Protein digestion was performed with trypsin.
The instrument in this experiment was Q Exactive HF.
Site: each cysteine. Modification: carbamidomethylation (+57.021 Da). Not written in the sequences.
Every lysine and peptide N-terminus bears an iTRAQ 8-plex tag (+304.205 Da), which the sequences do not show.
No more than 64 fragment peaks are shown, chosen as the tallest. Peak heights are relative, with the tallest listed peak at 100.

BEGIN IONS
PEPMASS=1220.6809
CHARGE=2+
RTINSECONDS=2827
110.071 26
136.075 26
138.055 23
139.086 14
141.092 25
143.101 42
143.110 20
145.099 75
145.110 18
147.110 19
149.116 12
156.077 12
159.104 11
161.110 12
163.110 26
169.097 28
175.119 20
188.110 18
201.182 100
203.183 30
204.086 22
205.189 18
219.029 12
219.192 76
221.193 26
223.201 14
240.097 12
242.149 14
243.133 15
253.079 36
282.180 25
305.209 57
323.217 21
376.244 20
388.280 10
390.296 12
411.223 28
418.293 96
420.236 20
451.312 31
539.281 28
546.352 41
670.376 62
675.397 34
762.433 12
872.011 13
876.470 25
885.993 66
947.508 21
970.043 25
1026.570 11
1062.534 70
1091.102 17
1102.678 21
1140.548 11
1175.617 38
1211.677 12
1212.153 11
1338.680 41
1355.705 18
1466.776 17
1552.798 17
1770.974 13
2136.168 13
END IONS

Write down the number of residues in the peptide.
16 residues in total.

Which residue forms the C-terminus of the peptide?
The residue is leucine or isoleucine (L/I).

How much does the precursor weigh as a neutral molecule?
2439.347 Da, calculated as (m/z − 1.00728) × 2.

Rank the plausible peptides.
LQESNADLYKPALEQI
Certainty: very high
Not ruled out: none

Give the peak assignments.
y(6) 670.376, y(7) 1102.678, b(1) 418.293, b(2) 546.352, b(3) 675.397, b(4) 762.433, b(5) 876.470, b(6) 947.508, b(7) 1062.534, b(8) 1175.617, b(9) 1338.680, b(10) 1770.974, b(10)²⁺ 885.993, b(12)²⁺ 970.043, b(14)²⁺ 1091.102, y(2)-H2O 242.149, y(2)-NH3 243.133, a(1) 390.296, parent-H2O²⁺ 1211.677, internal PAL 282.180, internal PALE 411.223, internal PALEQ 539.281, imm Y 136.075

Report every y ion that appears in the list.
y6 and y7.

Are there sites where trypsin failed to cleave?
There are none.

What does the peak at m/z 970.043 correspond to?
The peak at m/z 970.043 belongs to b(12)²⁺, i.e. the first 12 residues (LQESNADLYKPA), charge 2+.